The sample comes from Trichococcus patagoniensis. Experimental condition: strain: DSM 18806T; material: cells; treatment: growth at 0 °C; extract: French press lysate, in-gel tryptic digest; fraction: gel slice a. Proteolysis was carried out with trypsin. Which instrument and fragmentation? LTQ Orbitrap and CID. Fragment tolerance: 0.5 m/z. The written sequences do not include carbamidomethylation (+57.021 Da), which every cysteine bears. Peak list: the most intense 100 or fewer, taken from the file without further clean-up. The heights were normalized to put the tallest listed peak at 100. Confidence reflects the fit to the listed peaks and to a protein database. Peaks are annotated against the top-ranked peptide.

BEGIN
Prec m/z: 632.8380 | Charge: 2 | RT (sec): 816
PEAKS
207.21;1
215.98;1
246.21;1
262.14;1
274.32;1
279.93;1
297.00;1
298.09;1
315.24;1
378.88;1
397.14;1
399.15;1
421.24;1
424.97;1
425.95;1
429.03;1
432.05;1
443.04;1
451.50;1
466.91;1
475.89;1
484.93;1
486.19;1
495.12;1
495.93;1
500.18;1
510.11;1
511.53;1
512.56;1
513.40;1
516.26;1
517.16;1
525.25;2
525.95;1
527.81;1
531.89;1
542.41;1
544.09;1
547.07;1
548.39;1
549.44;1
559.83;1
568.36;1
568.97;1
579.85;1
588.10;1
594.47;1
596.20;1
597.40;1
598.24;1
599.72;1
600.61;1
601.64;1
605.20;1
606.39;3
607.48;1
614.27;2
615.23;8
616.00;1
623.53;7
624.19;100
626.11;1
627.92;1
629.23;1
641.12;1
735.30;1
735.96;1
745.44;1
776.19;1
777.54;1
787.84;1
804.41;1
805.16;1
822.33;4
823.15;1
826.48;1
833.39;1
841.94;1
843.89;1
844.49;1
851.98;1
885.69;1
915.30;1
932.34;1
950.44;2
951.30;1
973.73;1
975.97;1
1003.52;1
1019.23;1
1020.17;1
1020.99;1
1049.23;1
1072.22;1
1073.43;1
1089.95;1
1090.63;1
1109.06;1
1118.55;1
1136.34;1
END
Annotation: [(606.39, "y5"), (607.48, "y5+i"), (624.19, "prec-H2O²⁺"), (822.33, "y7"), (823.15, "y7+i"), (950.44, "y8"), (951.30, "y8+i")]
Peptide matches: {"QSVQSEGKFVR": "near certain"}
Theoretical neutral mass: 1263.6571 Da | Precursor mass error: +3.4 ppm | Matched intensity: 68% | Cleavages seen: 3 of 10 | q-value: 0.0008 | Protein match: Elongation factor G (fusA, A0A2T5IP98) | Protein positions: 488-498 | Protein's organism: Trichococcus patagoniensis | Measured neutral mass: 1263.661 Da | Order taken from the database: Q1-V3, S5-E6, G7-R11